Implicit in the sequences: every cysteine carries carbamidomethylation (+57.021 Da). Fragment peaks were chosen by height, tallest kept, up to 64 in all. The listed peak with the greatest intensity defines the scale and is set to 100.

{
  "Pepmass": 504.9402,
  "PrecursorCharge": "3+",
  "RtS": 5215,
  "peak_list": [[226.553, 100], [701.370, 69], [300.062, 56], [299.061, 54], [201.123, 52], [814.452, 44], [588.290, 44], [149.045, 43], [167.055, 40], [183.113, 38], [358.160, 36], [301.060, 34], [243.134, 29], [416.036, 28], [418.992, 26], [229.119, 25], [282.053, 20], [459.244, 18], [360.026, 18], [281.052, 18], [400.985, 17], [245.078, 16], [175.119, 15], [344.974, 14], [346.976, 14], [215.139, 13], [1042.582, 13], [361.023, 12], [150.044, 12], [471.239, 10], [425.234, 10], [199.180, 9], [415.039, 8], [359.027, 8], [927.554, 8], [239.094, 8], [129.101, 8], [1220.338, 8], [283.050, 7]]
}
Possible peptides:
1. EVIEDIIIEFHR (0.99)
Formula: C69H109N17O21
Monoisotopic mass: 1511.7984 Da
Bonds covered: 8 of 11
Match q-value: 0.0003
Stretches of unproven order: E1-V2, I3-E4, F10-H11
Annotated peaks:
175.12	y1
201.12	a2
229.12	b2
358.16	int IED
459.24	y3
471.24	b4
588.29	y4
701.37	y5
814.45	y6
927.55	y7
1042.58	y8

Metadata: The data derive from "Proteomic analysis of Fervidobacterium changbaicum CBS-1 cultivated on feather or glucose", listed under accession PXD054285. The sample under study is from Fervidobacterium changbaicum. The protease here was trypsin. Mass spectrometer: Orbitrap Exploris 480.